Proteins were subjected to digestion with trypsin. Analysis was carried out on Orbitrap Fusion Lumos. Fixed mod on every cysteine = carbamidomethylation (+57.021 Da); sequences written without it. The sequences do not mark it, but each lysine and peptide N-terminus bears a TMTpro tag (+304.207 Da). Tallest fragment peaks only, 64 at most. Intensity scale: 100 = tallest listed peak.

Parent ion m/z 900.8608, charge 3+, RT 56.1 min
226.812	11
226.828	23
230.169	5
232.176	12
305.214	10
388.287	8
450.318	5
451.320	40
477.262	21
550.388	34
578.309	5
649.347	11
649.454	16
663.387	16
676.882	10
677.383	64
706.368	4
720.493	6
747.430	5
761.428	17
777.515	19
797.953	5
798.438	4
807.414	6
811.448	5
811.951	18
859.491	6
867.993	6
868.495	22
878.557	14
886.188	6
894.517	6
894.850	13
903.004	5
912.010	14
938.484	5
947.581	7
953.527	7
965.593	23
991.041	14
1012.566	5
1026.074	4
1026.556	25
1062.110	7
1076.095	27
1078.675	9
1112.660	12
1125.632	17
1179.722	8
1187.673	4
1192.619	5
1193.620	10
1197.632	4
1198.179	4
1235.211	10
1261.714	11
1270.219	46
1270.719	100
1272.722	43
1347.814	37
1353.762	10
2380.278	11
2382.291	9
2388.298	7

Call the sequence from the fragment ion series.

Neutral precursor mass: 2699.561 Da, from m/z 900.8608 at charge 3+.

The y series goes from the C-terminus, and its starting value is water plus a proton (19.018):
y1 451.320: +432.302 = K(+304.21)
y2 550.388: +99.068 = V
y3 649.454: +99.066 = V
y4 720.493: +71.039 = A
y5 777.515: +57.022 = G
y6 878.557: +101.042 = T
y7 965.593: +87.036 = S
y8 1078.675: +113.082 = L/I
y9 1179.722: +101.047 = T
y11 1347.814: +168.092 = a gap that could be A + P
Interval from the last y ion to the full peptide (MH+): 1352.75 = a stretch that the mass alone does not identify

The b series is read from the N-terminus and starts from a proton (1.007):
b2 477.262: +476.255 = a gap that could be D + G, after taking off the terminal +304.21
b3 578.309: +101.047 = T
b4 649.347: +71.038 = A
b5 706.368: +57.021 = G
b6 807.414: +101.046 = T
b? 1353.762: +546.348 = a gap that could be K(+304.21) + N

Putting the steps together: (476.255 Da)TAGT(546.348 Da)(168.092 Da)TLSTGAVVK. This is not a full sequence. Read L as L or I.

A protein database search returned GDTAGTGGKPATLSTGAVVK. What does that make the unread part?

Gap 476.255 -> [TMTpro]-GD (476.256)
Gap 546.348 -> GGK[TMTpro] (546.345)
Gap 168.092 -> PA (168.090)
The peptide's calculated mass is 2699.564 Da.

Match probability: 0.99
Annotated peaks:
305.214,cleaved tag
451.320,y(1)
477.262,b(2)
550.388,y(2)
578.309,b(3)
649.347,b(4)
649.454,y(3)
677.383,b(9)(2+)
706.368,b(5)
720.493,y(4)
761.428,b(11)(2+)
777.515,y(5)
807.414,b(6)
811.951,b(12)(2+)
859.491,b(13)-H2O(2+)
868.495,b(13)(2+)
878.557,y(6)
894.850,p-H2O(3+)
903.004,b(14)-H2O(2+)
912.010,b(14)(2+)
947.581,y(14)(2+)
953.527,b(15)-H2O(2+)
965.593,y(7)
991.041,b(16)(2+)
1026.556,b(17)(2+)
1076.095,b(18)(2+)
1078.675,y(8)
1112.660,y(18)(2+)
1125.632,b(19)(2+)
1179.722,y(9)
1347.814,y(11)
1353.762,b(9)